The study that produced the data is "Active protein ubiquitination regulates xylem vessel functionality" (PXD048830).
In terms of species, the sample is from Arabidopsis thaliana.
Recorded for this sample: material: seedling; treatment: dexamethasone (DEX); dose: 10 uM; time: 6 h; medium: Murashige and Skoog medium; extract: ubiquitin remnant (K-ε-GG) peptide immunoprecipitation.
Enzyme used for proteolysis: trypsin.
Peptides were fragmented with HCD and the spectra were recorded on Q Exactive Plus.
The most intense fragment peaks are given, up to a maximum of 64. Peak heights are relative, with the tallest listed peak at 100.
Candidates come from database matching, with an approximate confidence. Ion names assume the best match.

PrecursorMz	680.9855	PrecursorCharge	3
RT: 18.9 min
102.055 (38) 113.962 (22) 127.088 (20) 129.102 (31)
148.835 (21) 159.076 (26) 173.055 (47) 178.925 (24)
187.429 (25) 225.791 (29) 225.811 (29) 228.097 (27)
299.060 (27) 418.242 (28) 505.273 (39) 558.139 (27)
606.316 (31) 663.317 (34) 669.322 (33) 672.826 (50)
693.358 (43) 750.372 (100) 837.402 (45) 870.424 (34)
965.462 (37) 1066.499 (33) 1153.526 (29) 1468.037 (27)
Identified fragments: 102.055 [imm E] | 159.076 [internal GT] | 173.055 [b2] | 418.242 [y4] | 505.273 [y5] | 606.316 [y6] | 693.358 [y7] | 750.372 [y8] | 837.402 [y9] | 870.424 [y18++] | 965.462 [y11] | 1066.499 [y12] | 1153.526 [y13]
Top candidate: DGEGTSVK(+114.04)STGASGSTSGSVR 0.99
Modifications: a diglycine remnant of ubiquitin on K8; Elemental formula: C78H133N27O37; From protein: E3 ubiquitin-protein ligase ATL6 (ATL6, Q8RXX9); Residues: 375-395; Species: Arabidopsis thaliana; Residues the ladder does not order: D1-G2, G4-K8, G11-A12, G18-R21